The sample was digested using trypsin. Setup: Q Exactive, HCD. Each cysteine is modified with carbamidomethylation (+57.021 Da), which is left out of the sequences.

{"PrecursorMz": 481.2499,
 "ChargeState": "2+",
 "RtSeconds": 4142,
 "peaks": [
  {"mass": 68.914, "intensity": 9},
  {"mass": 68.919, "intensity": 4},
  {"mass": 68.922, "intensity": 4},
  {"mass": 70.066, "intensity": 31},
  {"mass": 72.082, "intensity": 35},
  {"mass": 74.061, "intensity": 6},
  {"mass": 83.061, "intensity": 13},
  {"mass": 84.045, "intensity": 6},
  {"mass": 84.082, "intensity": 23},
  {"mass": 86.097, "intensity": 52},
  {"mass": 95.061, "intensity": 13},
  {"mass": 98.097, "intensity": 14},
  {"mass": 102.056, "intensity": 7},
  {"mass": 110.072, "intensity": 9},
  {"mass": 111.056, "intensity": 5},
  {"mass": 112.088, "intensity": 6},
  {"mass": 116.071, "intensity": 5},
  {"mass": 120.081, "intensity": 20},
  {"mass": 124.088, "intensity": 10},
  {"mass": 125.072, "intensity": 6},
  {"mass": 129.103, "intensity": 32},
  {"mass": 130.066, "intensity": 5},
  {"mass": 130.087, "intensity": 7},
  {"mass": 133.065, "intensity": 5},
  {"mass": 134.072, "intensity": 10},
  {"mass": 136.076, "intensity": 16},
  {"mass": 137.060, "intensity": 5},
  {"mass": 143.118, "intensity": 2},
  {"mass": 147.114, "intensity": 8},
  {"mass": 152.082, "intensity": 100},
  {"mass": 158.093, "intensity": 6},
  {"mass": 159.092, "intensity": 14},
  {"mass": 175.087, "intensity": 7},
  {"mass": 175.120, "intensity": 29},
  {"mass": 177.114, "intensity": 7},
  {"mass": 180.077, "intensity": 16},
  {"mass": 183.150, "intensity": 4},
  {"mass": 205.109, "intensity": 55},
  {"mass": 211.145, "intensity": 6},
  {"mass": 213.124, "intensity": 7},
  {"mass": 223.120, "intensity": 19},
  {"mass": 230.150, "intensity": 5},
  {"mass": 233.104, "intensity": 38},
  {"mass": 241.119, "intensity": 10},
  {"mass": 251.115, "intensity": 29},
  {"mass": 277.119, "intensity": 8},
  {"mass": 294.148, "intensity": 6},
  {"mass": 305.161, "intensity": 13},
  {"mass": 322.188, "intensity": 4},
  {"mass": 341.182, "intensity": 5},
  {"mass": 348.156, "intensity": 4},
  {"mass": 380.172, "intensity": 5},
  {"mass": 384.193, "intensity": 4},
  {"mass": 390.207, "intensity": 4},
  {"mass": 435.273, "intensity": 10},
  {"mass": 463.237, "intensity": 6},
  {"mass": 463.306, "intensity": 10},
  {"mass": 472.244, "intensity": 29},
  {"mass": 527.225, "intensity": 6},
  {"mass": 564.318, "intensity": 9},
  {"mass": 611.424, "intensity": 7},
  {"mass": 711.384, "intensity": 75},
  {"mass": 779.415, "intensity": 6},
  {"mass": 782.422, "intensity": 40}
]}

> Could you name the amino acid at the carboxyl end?
The residue is arginine (R).

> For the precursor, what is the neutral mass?
Mass (neutral) 960.485 Da, computed as (m/z − 1.00728) × 2.

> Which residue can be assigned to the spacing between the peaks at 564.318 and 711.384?
The residue matching the gap of 147.066 is phenylalanine (F), residue mass 147.068.

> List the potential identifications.
[Acetyl]-HAFEIFR - fairly confident

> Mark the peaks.
175.12 [y1]; 322.19 [y2]; 435.27 [y3]; 564.32 [y4]; 711.38 [y5]; 782.42 [y6]; 180.08 [b1]; 251.12 [b2]; 527.23 [b4]; 158.09 [y1-NH3]; 305.16 [y2-NH3]; 233.10 [b2-H2O]; 380.17 [b3-H2O]; 152.08 [a1]; 223.12 [a2]; 472.24 [prec-H2O 2+]; 277.12 [int FE]; 348.16 [int AFE]; 390.21 [int FEI]; 84.05 [imm E-H2O]; 86.10 [imm L/I]; 102.06 [imm E]; 110.07 [imm H]; 112.09 [imm R-NH3]; 120.08 [imm F]

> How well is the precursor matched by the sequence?
The computed m/z is 481.2482; the error is therefore +3.6 ppm.

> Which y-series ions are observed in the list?
y1, y2, y3, y4, y5 and y6.

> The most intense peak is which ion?
m/z: 152.082 | Ion: a1 | Description: the first residue (H), charge 1+, minus CO